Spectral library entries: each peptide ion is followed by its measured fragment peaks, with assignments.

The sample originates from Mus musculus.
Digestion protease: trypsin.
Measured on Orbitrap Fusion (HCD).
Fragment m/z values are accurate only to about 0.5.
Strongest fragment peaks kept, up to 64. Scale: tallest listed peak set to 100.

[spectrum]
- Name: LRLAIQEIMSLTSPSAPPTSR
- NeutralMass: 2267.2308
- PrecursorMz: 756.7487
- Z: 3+
m/z        abundance  annotation
129.16     15
136.17     7
157.15     16         y1-18
175.10     9          y1
185.19     62
186.16     9
201.12     11
213.20     40
214.19     8
279.29     16         y5^2
284.23     48         b5^2
285.23     10
314.33     9
369.35     9
371.21     9
383.37     7          b3
397.36     11
406.73     26         y8^2
407.37     10
412.95     21         b7^2
455.42     9
460.35     9          y4
469.48     10         b8^2
533.34     46
534.29     14
535.27     15
557.34     42         y5
558.29     15         y5 iso1
569.51     15         b10-18^2
607.95     26
626.12     10         b11-18^2
628.40     15         y6
665.60     22
695.47     8          b6
715.43     17         y7
723.08     16         y14^2
735.71     12
779.74     21
812.49     100        y8
813.47     50         y8 iso1
824.57     28         b7
829.26     27
886.81     59
899.52     41         y9
900.49     20         y9 iso1
936.33     83
936.97     34
937.60     42         b8
992.84     27
993.69     19
1000.52    39         y10
1001.51    24         y10 iso1
1028.40    98
1029.20    73
1030.29    11
1068.67    19         b9
1137.71    11         b10-18
1138.70    9          b10-18 iso1
1155.67    15         b10
1156.66    10         b10 iso1
1200.61    8          y12
1240.71    8
1268.73    11         b11
1269.78    9          b11 iso1
Posterior probability: 0.99

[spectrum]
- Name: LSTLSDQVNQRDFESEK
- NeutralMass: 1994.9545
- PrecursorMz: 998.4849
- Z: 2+
m/z        abundance  annotation
129.14     17         y1-18
130.12     9
147.14     18         y1
175.14     7
201.13     13         b2
258.21     12         y2-18
266.14     10
276.15     13         y2
284.20     41         b3-18
285.14     14
302.19     13         b3
363.25     42         y3
364.24     7          y3 iso1
371.11     8
387.27     7          a4
397.27     11         b4-18
427.20     8
492.21     11         y4
499.26     13
587.35     7
617.32     10         b6
634.41     6
639.38     25         y5
640.40     11         y5 iso1
681.95     13
690.67     40         y11^2
720.10     8
729.48     8
754.40     9          y6
768.55     7
775.49     19
791.62     26         y13^2
848.16     27         y14^2
853.32     7
875.52     7
890.15     12
898.70     53         y15^2
899.45     14
918.61     28
942.61     23
989.82     100        parent-18^2
990.55     42
1006.41    7
1021.58    6          y8-17
1032.64    6
1038.61    8          y8
1039.62    23
1134.56    6          y9-18
1135.57    12         y9-17
1152.54    29         y9
1153.52    18         y9 iso1
1219.58    6
1243.76    6
1251.56    10         y10
1252.63    12
1274.74    13
1275.65    7
1357.70    14         b12
1358.70    15         b12 iso1
1379.69    16         y11
1380.69    10         y11 iso1
1444.74    20
1445.75    13
1446.76    10
Posterior probability: 0.99

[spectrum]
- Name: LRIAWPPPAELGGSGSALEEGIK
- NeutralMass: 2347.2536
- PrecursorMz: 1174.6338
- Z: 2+
m/z        abundance  annotation
129.15     12         y1-18
130.12     6
136.13     8
147.08     13         y1
175.12     9
185.12     6
242.19     6
253.14     5          b2-17
260.23     6          y2
270.16     5          b2
278.14     7
317.29     17         y3
428.31     12         y4-18
446.26     15         y4
454.31     9          b4
554.35     7
571.35     10
572.29     5
575.35     12         y5
612.44     11         a5
640.48     61         b5
641.42     16         b5 iso1
688.43     7          y6
698.43     8
737.49     16         b6
759.42     7          y7
760.48     5
783.45     6
812.68     100
813.59     19
831.33     7
840.39     6
855.16     8          y18^2
887.80     11         b18^2
903.57     6
932.49     6
947.68     6
951.79     7
972.59     6          y10-18
980.52     9
1010.84    8
1044.97    14
1045.69    10
1051.37    10
1060.73    11
1070.55    21
1158.05    38
1158.77    24
1165.48    38         parent-18^2
1169.83    54
1202.53    7
1217.71    8          y13
1233.58    11
1244.64    13         b11
1245.79    8          b11 iso1
1264.75    10
1302.79    6
1306.88    5
1346.68    9          y14
1347.56    7          y14 iso1
1350.41    11
1353.78    7
1449.65    5
1708.96    5          y18
Posterior probability: 0.99

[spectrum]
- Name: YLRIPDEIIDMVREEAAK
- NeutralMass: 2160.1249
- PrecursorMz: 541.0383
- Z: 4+
m/z        abundance  annotation
129.14     17         y1-18
130.04     15
136.09     52         imm. Y
147.12     26         y1
183.15     7
199.21     8
201.12     13         y2-17
218.12     9          y2
229.17     14
249.14     19         a2
259.77     9
278.19     7
322.32     4          b5^2
342.17     7
343.26     3
379.93     11         b6^2
387.93     11         y10^3
391.14     3
430.38     6
433.29     14         b3
444.40     16         b7^2
467.47     28         y8^2
468.41     8
482.25     9
524.97     66         y9^2
525.91     14
546.36     18         b4
581.53     100        y10^2
582.45     27
629.19     46         y16^3
638.04     34         y11^2
641.93     28
666.70     26
667.30     50
698.54     54
702.60     18         y12^2
724.43     7
756.01     55
758.44     23         b6
759.61     19
760.55     17
808.61     8          y14^2
870.25     8
887.50     50         b7
888.43     30         b7 iso1
889.41     9
890.69     5
902.42     5
926.67     5
927.75     5
933.49     5          y8
944.49     5
957.46     4
1000.55    12         b8
1001.58    8          b8 iso1
1005.46    4
1015.49    8
1048.53    11         y9
1049.54    6          y9 iso1
1118.56    5
1120.58    3
1161.59    5          y10
1162.58    2          y10 iso1
1233.60    3
Posterior probability: 0.99